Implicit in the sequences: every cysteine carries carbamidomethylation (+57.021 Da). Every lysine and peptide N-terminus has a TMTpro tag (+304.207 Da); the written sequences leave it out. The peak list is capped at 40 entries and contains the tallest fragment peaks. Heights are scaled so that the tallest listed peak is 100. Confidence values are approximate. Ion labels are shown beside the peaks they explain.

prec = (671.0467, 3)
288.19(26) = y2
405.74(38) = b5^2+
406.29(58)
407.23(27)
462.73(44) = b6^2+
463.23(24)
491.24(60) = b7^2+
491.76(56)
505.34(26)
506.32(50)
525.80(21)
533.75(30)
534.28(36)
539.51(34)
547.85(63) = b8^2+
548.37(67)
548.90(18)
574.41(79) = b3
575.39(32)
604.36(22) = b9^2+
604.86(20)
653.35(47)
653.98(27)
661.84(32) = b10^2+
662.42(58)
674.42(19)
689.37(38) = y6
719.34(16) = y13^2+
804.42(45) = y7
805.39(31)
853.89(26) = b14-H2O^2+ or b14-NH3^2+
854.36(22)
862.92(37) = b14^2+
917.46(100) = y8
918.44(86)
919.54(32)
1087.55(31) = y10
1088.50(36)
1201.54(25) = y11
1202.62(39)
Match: VAVVHNGIIDNASELR
Confidence: high, 99%
Modified residues: only the fixed ones; Formula: C81[13C]7H148N24[15N]2O27; Share of listed intensity explained: 43%; Backbone bonds with an ion: 8 of 15; From protein: Glutamine--fructose-6-phosphate aminotransferase [isomerizing] (glmS, A0A291Q8U9); Protein's organism: Streptomyces formicae; Neutral mass: 2010.118 Da

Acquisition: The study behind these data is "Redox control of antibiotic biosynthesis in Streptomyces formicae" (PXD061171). Derived from Streptomyces formicae. Sample details: material: whole-cell biomass; medium: SFM agar; time: 5 days growth. Proteins were proteolysed with trypsin. MS instrument: Orbitrap Eclipse | fragmentation: CID. Expect fragment mass errors of up to 0.5 m/z.